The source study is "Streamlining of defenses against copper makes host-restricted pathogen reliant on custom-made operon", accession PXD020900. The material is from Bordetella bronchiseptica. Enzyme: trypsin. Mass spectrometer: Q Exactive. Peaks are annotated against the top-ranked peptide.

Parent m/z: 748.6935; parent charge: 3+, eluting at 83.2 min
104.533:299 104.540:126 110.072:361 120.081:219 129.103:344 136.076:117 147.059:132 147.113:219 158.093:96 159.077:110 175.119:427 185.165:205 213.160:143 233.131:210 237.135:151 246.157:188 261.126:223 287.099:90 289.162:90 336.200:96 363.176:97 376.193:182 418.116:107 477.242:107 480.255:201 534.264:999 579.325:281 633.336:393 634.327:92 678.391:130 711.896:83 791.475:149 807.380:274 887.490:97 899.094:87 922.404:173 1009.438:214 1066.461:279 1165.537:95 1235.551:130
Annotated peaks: 175.12 y1, 289.16 y2, 376.19 y3, 477.24 y4, 534.26 y5, 633.34 y6, 807.38 y7, 922.40 y8, 1009.44 y9, 1066.46 y10, 480.26 b4, 579.33 b5, 678.39 b6, 791.48 b7, 158.09 y1-NH3, 363.18 b3-H2O, 159.08 internal-TG, 185.17 internal-VI-CO, 213.16 internal-VI, 237.14 internal-HV, 287.10 internal-GGGD, 110.07 imm. H
What it could be: {"DKHVVVIGGGDTGSDC(+71.04)VGTSNR": "90%"}
Intensity explained: 64%; Backbone bonds with an ion: 14 of 21; Species: Bordetella bronchiseptica; Precursor neutral mass: 2243.059 Da